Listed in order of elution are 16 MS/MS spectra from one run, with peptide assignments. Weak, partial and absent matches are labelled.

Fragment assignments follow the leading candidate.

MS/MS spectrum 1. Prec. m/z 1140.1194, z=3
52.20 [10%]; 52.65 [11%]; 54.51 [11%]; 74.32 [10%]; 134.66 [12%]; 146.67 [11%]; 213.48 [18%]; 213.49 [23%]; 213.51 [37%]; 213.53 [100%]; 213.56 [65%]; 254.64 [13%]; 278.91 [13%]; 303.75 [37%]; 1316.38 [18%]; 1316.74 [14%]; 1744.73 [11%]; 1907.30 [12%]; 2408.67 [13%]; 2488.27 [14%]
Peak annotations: no assignments
Proposed peptide: no peptide assigned

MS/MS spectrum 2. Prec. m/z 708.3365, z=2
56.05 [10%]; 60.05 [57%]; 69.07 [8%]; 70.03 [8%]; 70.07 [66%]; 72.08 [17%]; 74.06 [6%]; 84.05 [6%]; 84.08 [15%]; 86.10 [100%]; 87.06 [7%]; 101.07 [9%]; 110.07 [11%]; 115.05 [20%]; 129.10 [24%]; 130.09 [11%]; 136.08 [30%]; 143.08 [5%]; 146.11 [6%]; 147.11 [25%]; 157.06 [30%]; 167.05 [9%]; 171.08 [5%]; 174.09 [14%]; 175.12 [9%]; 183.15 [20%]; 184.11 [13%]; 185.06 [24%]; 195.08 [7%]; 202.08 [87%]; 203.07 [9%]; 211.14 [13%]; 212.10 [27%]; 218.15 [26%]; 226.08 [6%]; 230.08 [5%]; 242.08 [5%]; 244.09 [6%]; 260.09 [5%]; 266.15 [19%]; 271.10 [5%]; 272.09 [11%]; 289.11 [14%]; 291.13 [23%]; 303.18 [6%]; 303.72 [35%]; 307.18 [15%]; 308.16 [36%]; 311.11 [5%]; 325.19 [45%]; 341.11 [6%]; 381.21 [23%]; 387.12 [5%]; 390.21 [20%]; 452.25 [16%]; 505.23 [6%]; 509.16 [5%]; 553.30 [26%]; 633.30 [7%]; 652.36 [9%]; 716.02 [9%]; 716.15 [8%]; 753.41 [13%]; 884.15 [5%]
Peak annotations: no assignments
Proposed peptide: unidentified

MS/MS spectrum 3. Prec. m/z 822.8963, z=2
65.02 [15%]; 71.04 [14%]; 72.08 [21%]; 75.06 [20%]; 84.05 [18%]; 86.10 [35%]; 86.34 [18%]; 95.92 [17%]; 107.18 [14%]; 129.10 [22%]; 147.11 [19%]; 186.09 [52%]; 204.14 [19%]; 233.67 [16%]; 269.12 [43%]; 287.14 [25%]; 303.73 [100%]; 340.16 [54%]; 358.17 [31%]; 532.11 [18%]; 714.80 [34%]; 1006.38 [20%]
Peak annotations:
y1: 147.11
b2: 186.09
b3: 287.14
b4: 358.17
y1-H2O: 129.10
b3-H2O: 269.12
b4-H2O: 340.16
imm. E-H2O: 84.05
imm. L/I: 86.10
Proposed peptide: GQTALAAM[+15.9949]NGMGHIEK
Reliability: 0.65
Alternatives: GQTALAAMNGM[+15.9949]GHIEK, probability 0.25
The doubt is over which residue is modified.
Protein's organism: Fructobacillus tropaeoli

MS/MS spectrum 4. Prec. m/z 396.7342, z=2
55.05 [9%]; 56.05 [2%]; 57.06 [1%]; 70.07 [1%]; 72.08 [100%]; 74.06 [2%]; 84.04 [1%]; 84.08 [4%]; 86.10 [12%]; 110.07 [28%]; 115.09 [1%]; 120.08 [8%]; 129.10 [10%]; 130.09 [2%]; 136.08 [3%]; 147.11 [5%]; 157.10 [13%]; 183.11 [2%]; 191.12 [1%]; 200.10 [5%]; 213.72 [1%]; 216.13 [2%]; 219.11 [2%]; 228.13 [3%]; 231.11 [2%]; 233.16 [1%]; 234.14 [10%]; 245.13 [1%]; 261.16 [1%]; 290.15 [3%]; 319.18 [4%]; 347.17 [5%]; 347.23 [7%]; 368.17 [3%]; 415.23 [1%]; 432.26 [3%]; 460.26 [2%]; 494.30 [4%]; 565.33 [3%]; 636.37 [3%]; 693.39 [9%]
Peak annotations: no assignments
Proposed peptide: no confident match

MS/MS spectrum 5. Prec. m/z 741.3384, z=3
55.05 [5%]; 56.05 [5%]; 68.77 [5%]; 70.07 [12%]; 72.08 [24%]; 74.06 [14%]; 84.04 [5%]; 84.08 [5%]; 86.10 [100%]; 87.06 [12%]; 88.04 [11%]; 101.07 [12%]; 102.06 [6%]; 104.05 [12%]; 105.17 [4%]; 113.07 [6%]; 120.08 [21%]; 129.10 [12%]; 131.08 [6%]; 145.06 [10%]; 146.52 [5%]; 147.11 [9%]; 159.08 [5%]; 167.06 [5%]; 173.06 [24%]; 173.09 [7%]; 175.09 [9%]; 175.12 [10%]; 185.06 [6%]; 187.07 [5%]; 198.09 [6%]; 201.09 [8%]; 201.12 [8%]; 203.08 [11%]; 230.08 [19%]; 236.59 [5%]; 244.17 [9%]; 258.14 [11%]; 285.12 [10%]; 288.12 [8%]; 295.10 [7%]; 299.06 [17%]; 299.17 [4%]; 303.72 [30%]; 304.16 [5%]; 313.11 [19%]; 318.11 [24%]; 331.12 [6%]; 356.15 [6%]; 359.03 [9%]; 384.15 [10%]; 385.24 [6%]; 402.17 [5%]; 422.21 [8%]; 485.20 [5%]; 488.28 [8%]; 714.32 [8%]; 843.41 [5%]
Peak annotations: no assignments
Proposed peptide: unknown

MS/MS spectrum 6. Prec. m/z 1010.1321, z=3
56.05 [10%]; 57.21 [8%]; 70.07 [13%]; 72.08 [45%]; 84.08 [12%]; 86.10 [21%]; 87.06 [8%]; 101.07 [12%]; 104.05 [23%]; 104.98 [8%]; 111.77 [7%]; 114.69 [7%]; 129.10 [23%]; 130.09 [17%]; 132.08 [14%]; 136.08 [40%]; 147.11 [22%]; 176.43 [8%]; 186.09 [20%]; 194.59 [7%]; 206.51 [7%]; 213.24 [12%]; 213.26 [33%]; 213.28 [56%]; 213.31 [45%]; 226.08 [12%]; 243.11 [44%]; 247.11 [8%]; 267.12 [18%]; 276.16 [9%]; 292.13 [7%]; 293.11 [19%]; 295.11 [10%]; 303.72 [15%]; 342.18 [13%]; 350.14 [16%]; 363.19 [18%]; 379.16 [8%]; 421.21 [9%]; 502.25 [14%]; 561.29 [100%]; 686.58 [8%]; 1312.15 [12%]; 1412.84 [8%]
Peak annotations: no assignments
Proposed peptide: no reliable match

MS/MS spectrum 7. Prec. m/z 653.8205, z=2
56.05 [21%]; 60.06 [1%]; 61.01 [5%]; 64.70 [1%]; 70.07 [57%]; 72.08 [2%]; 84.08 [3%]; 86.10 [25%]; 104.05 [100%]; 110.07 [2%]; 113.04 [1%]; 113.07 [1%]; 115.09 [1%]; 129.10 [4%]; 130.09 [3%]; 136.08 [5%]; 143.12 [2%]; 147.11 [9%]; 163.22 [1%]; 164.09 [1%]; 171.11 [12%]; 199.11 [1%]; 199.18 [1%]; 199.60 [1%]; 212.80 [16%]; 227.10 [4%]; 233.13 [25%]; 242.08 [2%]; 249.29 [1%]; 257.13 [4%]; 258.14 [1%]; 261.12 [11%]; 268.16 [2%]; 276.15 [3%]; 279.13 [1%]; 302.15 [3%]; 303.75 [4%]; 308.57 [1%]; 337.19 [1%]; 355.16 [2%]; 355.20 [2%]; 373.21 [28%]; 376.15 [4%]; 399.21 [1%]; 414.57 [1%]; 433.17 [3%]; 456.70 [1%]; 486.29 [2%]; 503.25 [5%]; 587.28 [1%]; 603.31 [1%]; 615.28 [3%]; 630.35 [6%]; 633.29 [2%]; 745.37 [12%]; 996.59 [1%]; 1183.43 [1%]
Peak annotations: no assignments
Proposed peptide: unidentified

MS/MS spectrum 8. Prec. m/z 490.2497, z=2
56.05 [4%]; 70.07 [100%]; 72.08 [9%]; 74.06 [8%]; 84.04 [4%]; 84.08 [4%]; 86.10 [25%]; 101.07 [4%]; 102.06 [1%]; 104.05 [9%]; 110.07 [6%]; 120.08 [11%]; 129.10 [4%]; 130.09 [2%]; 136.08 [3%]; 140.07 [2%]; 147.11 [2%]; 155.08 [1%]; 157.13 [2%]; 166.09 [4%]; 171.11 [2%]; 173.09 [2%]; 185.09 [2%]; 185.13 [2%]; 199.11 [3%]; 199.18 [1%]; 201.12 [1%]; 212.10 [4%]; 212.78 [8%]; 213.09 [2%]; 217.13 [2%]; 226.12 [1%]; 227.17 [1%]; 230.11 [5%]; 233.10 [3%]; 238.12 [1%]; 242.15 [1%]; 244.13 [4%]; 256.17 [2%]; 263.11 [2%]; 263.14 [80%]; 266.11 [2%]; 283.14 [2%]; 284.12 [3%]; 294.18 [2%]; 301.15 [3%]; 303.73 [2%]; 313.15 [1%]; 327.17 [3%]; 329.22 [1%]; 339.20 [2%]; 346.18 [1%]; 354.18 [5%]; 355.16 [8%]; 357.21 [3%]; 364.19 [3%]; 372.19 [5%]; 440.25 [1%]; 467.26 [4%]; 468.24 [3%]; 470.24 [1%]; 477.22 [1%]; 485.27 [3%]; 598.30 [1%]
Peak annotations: no assignments
Proposed peptide: not identified

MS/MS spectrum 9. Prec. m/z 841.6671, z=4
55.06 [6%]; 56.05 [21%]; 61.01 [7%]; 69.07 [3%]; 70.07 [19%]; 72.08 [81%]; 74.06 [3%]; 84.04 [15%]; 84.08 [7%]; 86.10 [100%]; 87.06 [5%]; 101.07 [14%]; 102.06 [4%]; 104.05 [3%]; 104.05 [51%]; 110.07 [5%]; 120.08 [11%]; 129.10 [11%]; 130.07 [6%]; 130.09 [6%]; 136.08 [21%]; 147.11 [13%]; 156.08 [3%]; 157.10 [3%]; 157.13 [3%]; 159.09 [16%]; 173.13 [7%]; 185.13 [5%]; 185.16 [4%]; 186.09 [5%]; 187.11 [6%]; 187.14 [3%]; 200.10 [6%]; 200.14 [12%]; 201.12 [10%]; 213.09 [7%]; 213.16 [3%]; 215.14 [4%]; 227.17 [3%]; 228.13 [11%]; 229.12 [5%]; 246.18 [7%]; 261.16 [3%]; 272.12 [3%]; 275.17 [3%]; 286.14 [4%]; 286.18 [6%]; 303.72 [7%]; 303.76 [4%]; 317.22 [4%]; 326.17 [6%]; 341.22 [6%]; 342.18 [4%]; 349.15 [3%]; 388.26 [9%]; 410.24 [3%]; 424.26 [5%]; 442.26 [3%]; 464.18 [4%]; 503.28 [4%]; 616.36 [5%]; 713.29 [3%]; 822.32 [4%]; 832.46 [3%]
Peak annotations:
y1: 147.11
y1++: 74.06
y2: 246.18
y3: 317.22
y4: 388.26
y5: 503.28
y6: 616.36
b3: 349.15
b4: 464.18
b8: 822.32
y1-H2O: 129.10
y1-NH3: 130.09
internal AI-CO: 157.13
internal AI: 185.13
internal GQ: 186.09
internal LT-CO: 187.14
internal AQ: 200.10
internal DL-CO: 201.12
internal PD: 213.09
internal LT: 215.14
internal DL: 229.12
internal PDL: 326.17
imm. P: 70.07
imm. V: 72.08
imm. E-H2O: 84.04
imm. K-NH3: 84.08
imm. L/I: 86.10
imm. N: 87.06
imm. Q: 101.07
imm. E: 102.06
imm. M: 104.05
imm. Y: 136.08
Proposed peptide: YGQDAESAIAVMPDLTKDQIAQANSEIDAAVK at M+1
Reliability: 0.90
Mods: none
Calculated monoisotopic mass: 3361.6348 Da
Intensity explained: 70%

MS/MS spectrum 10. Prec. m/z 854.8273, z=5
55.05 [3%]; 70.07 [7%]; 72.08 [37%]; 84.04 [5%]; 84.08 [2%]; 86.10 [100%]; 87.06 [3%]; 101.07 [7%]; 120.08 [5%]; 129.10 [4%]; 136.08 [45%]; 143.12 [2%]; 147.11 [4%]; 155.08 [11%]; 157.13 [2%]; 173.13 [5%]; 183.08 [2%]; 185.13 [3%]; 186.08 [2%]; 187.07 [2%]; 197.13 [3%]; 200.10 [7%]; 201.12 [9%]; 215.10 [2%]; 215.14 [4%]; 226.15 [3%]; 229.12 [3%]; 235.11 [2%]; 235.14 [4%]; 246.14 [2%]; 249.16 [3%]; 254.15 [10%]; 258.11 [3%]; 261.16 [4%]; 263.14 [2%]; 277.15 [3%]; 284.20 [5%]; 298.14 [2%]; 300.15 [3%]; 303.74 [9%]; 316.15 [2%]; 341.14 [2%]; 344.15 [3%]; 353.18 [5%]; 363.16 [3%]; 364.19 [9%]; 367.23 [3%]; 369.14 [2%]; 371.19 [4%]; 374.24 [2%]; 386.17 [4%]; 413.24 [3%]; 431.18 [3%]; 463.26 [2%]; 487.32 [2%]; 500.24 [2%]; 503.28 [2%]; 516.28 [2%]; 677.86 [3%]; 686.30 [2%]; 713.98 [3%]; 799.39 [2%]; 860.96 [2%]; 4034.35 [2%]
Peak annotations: no assignments
Proposed peptide: unassigned

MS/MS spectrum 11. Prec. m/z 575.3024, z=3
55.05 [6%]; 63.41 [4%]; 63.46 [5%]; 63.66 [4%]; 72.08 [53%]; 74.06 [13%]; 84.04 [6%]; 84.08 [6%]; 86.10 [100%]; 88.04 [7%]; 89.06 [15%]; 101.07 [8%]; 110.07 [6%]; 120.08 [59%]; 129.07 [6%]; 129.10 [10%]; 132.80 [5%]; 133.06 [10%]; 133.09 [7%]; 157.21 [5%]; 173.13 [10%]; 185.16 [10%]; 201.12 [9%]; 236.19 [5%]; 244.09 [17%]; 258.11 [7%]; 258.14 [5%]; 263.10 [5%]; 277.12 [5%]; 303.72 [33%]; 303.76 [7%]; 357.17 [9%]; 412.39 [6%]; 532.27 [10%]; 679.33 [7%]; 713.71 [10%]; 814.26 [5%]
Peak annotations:
y1++: 74.06
y5: 532.27
y6: 679.33
b2: 244.09
b3: 357.17
y1-H2O: 129.10
y2-NH3: 258.14
a1: 88.04
internal GA: 129.07
internal TV-CO: 173.13
internal TV: 201.12
internal EQ: 258.11
imm. V: 72.08
imm. E-H2O: 84.04
imm. K-NH3: 84.08
imm. L/I: 86.10
imm. Q: 101.07
imm. F: 120.08
Proposed peptide: DQLLDLFTVFGAEQK
Reliability: 0.70

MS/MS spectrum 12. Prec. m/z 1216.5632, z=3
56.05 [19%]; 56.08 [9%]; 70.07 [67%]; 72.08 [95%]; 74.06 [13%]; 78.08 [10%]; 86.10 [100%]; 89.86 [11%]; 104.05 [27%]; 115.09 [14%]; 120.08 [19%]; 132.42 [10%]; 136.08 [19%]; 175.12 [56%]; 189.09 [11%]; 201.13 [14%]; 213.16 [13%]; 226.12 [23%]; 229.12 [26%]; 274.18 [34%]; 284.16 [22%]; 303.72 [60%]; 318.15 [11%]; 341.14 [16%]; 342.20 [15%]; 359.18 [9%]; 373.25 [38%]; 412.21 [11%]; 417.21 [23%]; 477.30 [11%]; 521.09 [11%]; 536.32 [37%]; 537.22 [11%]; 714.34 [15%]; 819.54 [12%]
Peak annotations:
y1: 175.12
y2: 274.18
y3: 373.25
y4: 536.32
b2: 189.09
b3-H2O: 284.16
a1: 74.06
internal VL: 213.16
internal PQ: 226.12
internal VE: 229.12
internal PQD: 341.14
internal LVE: 342.20
internal PGYV: 417.21
imm. P: 70.07
imm. V: 72.08
imm. L/I: 86.10
imm. M: 104.05
imm. F: 120.08
imm. Y: 136.08
Proposed peptide: TSIENDFPGYVLVEMATPQDGNMTDEAWYVVR
Reliability: 0.60

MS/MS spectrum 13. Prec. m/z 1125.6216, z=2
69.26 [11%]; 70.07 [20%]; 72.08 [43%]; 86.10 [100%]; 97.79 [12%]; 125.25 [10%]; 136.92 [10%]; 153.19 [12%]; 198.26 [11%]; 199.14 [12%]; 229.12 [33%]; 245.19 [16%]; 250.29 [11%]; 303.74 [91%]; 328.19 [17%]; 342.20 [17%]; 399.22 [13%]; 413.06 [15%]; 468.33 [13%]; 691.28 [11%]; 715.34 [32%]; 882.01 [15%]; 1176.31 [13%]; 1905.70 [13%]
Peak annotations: no assignments
Proposed peptide: none found

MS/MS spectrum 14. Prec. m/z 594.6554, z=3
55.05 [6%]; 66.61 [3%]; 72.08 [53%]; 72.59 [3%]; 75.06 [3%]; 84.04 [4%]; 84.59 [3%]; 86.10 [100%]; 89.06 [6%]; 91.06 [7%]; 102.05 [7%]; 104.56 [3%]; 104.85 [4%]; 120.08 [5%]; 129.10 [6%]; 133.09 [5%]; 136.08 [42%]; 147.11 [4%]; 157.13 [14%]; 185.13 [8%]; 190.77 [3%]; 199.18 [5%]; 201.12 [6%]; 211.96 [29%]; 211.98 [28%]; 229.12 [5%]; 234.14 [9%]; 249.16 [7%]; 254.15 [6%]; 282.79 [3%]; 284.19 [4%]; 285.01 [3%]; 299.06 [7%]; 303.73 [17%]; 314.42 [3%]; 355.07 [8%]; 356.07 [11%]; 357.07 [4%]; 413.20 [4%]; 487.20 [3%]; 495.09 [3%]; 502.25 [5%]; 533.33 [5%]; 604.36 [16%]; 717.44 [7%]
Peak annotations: no assignments
Proposed peptide: unassigned

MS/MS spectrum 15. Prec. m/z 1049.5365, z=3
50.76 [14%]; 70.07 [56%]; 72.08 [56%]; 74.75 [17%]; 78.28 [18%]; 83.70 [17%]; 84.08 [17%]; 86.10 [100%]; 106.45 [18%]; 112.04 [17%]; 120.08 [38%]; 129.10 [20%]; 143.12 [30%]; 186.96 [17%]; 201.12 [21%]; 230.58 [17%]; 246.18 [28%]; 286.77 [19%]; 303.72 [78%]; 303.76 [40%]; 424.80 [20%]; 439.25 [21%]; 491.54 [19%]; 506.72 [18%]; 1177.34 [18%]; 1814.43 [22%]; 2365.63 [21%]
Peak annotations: no assignments
Proposed peptide: unidentified

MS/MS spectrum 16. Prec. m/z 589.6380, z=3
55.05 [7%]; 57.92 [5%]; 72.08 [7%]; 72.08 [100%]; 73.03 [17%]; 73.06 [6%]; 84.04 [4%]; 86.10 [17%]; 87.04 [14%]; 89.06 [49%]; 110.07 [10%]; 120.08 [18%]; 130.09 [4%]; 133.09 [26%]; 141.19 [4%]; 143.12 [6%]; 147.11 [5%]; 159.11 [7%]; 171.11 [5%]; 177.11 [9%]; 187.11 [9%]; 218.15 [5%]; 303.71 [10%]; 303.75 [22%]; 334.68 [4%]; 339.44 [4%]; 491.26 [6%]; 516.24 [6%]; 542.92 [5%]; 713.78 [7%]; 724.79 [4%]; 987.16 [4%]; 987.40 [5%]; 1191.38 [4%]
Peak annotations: no assignments
Proposed peptide: not identified

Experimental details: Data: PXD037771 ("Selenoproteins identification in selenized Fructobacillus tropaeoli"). The sample was taken from Fructobacillus tropaeoli. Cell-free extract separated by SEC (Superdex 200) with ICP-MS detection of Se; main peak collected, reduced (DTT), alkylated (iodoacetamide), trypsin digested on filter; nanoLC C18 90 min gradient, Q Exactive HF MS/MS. Conditions of this sample: strain: CRL 2034; material: cell-free extract; medium: MRSf; time: 24 h growth; extract: size-exclusion chromatography selenium peak fraction, trypsin digest. Protein cleavage by trypsin. MS2 spectra: HCD, acquired on Q Exactive HF.